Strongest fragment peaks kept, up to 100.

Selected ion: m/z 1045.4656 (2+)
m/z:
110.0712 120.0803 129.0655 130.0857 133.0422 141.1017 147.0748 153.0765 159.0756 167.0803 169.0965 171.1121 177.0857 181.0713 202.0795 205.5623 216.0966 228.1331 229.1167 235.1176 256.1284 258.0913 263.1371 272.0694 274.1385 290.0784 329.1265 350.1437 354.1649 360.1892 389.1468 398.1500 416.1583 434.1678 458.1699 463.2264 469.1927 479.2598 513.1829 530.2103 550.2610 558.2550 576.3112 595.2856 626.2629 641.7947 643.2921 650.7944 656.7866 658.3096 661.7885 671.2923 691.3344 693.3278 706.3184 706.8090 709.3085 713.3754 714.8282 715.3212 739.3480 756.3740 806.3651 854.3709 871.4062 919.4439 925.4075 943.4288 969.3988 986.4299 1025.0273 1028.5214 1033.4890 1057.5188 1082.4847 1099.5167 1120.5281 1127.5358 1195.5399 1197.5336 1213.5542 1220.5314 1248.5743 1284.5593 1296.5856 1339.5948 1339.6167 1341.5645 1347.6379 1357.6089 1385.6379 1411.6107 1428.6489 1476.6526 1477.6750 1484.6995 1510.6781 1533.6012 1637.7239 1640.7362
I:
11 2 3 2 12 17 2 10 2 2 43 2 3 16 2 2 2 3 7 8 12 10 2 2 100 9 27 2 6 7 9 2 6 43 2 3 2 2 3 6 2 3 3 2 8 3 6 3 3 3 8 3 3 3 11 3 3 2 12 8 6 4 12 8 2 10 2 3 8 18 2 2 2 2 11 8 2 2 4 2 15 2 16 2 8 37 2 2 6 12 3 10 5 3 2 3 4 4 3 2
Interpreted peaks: 177.0857 y2 +AS | 274.1385 y3 +P | 434.1678 y4 +C[+57.0215] | 181.0713 b1 +[+43.0058]-H | 530.2103 b4 +PHD | 643.2921 b5 +I | 756.3740 b6 +I | 871.4062 b7 +D | 986.4299 b8 +D | 1099.5167 b9 +I | 550.2610 b9++ | 1213.5542 b10 +N | 650.7944 b11++ +S | 1357.6089 b12 +G | 1428.6489 b13 +A | 714.8282 b13++ | 159.0756 y2-H2O | 256.1284 y3-H2O | 416.1583 y4-H2O | 1195.5399 b10-H2O | 641.7947 b11-H2O++ | 1339.5948 b12-H2O | 1411.6107 b13-NH3 | 706.3184 b13-NH3++ | 1510.6781 b14-NH3 | 153.0765 a1 | 129.0655 GA internal | 141.1017 PA-CO internal | 169.0965 PA internal | 171.1121 AV internal | 202.0795 NS internal | 216.0966 SGA internal | 228.1331 IN internal | 229.1167 DI internal | 235.1176 PH internal | 258.0913 C[+57.0215]P internal | 272.0694 EC[+57.0215]-H2O internal | 290.0784 EC[+57.0215] internal | 329.1265 C[+57.0215]PA internal | 350.1437 PHD internal | 389.1468 VEC[+57.0215] internal | 458.1699 EC[+57.0215]PA internal | 463.2264 PHDI internal | 479.2598 HDII internal | 576.3112 PHDII internal | 691.3344 PHDIID internal | 110.0712 imm H | 133.0422 imm C(cam)
Best match: [+43.0058]-HPHDIIDDINSGAVEC[+57.0215]PAS
ID confidence: medium
Observed mass: 2088.917 Da

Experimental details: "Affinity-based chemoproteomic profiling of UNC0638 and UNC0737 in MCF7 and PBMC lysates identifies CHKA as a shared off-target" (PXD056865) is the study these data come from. The sample is from Homo sapiens. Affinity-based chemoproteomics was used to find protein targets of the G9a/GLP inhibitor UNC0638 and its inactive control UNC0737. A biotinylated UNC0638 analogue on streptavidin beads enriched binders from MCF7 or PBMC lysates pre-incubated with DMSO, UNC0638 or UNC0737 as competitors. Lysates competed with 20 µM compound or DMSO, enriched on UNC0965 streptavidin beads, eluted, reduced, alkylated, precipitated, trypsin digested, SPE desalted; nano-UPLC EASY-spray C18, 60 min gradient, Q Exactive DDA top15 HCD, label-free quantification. Sample details: strain: peripheral blood mononuclear cells; material: whole cell lysate; extract: affinity pull-down on immobilised UNC0965 (biotinylated UNC0638). Peptides were generated by digestion with trypsin. The measurements were made on Q Exactive. These are deconvoluted peaks, so an ion of higher charge, the precursor included, can appear at its 1+ m/z.